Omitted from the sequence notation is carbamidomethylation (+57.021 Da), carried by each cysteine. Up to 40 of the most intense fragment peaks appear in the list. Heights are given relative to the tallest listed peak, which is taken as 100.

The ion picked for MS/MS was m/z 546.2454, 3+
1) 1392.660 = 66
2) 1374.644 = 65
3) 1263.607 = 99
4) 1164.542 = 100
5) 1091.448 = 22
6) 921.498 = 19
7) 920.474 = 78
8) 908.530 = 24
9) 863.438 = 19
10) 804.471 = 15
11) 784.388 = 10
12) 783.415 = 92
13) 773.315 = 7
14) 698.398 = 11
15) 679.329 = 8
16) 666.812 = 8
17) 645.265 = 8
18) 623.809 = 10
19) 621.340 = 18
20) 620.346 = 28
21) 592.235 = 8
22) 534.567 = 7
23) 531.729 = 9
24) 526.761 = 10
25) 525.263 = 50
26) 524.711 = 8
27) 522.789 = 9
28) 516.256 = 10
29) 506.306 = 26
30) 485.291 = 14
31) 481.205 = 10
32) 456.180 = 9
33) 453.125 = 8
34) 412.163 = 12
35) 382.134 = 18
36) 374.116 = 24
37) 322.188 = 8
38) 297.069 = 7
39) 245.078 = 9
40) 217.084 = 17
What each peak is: y(2) at 322.188, y(4) at 506.306, y(5) at 620.346, y(6) at 783.415, y(7) at 920.474, y(8) 2+ at 525.263, y(9) at 1164.542, y(10) at 1263.607, y(11) at 1392.660, b(2) at 245.078, b(3) at 374.116, y(8)-H2O 2+ at 516.256, y(11)-H2O at 1374.644, a(2) at 217.084, int(DEH) at 382.134, int(VDEH) at 481.205
Assignment: DEEVDEHYNAIFR, high, 99%
PTMs: none
Calculated mass: 1635.7165 Da
Protein: Phosphate-specific transport system accessory protein PhoU homolog (phoU, B8GYG5)
Observed mass: 1635.714 Da
Order taken from the database: D1-E2, A10-I11, F12-R13

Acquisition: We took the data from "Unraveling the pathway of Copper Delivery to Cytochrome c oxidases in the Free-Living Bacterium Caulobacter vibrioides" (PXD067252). The biological material was derived from Caulobacter vibrioides NA1000. Experimental condition: strain: NA1000; material: whole cells. The digesting enzyme was trypsin. Tandem mass spectra were obtained on timsTOF Pro.